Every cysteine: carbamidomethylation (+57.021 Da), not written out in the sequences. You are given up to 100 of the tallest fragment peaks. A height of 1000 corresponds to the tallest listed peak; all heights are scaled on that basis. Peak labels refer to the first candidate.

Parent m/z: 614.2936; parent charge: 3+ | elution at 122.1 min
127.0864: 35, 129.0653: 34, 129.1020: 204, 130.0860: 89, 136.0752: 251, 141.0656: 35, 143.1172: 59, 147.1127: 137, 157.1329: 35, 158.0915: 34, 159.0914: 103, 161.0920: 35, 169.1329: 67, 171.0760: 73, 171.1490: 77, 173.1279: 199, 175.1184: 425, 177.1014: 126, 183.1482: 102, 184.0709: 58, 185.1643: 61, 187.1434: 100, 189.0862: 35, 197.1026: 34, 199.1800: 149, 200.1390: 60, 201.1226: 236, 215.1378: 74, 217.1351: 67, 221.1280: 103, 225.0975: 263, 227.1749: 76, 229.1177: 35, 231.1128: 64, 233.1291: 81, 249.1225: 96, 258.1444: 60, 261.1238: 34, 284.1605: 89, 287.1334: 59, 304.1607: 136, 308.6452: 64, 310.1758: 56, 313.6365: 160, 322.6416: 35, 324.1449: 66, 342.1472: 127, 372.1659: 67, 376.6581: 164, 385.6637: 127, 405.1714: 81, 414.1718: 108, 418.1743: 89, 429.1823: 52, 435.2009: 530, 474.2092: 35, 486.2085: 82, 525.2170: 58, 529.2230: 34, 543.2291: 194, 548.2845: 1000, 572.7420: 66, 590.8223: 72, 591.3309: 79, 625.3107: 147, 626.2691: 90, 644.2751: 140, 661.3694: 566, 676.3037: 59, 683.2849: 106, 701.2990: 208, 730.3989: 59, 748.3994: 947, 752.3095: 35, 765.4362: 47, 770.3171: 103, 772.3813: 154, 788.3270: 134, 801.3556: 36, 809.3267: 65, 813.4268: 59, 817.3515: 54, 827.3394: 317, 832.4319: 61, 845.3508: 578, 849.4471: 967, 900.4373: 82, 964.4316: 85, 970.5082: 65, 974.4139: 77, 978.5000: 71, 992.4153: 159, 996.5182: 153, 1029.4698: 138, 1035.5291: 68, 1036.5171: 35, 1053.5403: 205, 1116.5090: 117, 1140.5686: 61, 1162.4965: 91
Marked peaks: y(4) 548.28; y(7) 849.45; y(6) 748.40; b(10) 845.35; y(5) 661.37; y(3) 435.20; y(1) 175.12; b(10)-H2O 827.34; b(2) 225.10; internal-SL 201.12; b(8) 701.30; y(9) 1053.54; internal-SL-CO 173.13; b(6) 543.23; b(7)-H2O²⁺ 313.64; b(11) 992.42; y(8) 996.52; internal-LL-CO 199.18; b(7) 644.28; y(2) 304.16; b(9) 788.33; b(8)-H2O²⁺ 342.15; b(9)-H2O²⁺ 385.66; b(10)-H2O²⁺ 414.17; b(8)-H2O 683.28; internal-FT-CO 221.13; b(9)-H2O 770.32; internal-FT 249.12; b(13)-H2O 1162.50; b(7)-H2O 626.27; y(3)-NH3 418.17; b(5) 486.21; b(11)-H2O 974.41; internal-LL 227.17; internal-TS-H2O 171.08; y(8)-H2O 978.50; y(9)-H2O 1035.53; b(3) 372.17; internal-FT-H2O 231.11; y(10) 1140.57; y(2)-NH3 287.13; b(6)-H2O 525.22; a(10) 817.35; b(4) 429.18; y(9)-NH3 1036.52; b(7)²⁺ 322.64; internal-TS 189.09; internal-TS-CO 161.09; a(2) 197.10; y(1)-NH3 158.09
First choice: HSFGGGTGSGFTSLLMER (0.99)
Modified residues: none | Calculated monoisotopic mass: 1839.8574 Da | Error: +0.9 ppm

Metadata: Sampled organism(s): Mus musculus. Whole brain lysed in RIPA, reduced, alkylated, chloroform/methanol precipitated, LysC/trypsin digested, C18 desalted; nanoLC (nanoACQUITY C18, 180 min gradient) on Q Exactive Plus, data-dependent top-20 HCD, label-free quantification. Experimental condition: material: whole brain; genotype: wild type (Grb2 fl/fl control). Digestion protease: trypsin. Instrument: Q Exactive Plus (fragmentation by HCD).